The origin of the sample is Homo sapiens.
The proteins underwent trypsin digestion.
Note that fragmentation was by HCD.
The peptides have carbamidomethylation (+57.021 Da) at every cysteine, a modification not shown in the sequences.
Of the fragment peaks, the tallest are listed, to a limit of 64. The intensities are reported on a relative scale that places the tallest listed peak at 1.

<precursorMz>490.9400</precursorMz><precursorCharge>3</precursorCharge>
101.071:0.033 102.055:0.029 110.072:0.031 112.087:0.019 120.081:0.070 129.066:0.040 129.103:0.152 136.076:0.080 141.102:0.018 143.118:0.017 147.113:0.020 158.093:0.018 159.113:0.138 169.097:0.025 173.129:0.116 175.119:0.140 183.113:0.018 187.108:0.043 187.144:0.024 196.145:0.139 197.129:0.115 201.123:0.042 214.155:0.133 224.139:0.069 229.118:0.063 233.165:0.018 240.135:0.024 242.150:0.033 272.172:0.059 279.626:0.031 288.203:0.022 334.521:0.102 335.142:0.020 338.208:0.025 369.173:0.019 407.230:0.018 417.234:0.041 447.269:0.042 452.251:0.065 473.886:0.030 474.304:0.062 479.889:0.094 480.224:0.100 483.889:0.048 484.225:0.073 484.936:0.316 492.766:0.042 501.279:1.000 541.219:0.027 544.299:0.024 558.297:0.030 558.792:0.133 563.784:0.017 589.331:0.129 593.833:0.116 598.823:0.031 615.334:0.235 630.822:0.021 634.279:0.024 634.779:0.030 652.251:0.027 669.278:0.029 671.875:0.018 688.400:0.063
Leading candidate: QILDPAASVTGSRR (0.90)
Elemental formula: C61H107N21O21
Monoisotopic mass: 1469.7950 Da
Mass error: +2.1 ppm
Share of listed intensity explained: 58%
Backbone bonds with an ion: 6 of 13
Protein match: Proliferation marker protein Ki-67 (MKI67, P46013)
Residues the ladder does not order: P5-A6, A7-R13
What each peak is:
175.119  y1
417.234  y8^2+
501.279  y10^2+
558.792  y11^2+
615.334  y12^2+
671.875  y13^2+
242.150  b2
158.093  y1-NH3
492.766  y10-NH3^2+
224.139  b2-H2O
338.208  b3-NH3
452.251  b4-H2O
101.071  a1
214.155  a2
484.936  precursor-H2O^3+
141.102  int PA-CO
159.113  int SV-CO
169.097  int PA
173.129  int VT-CO
183.113  int VT-H2O
187.108  int SV
201.123  int VT
229.118  int LD
240.135  int PAA
112.087  R-NH3 immonium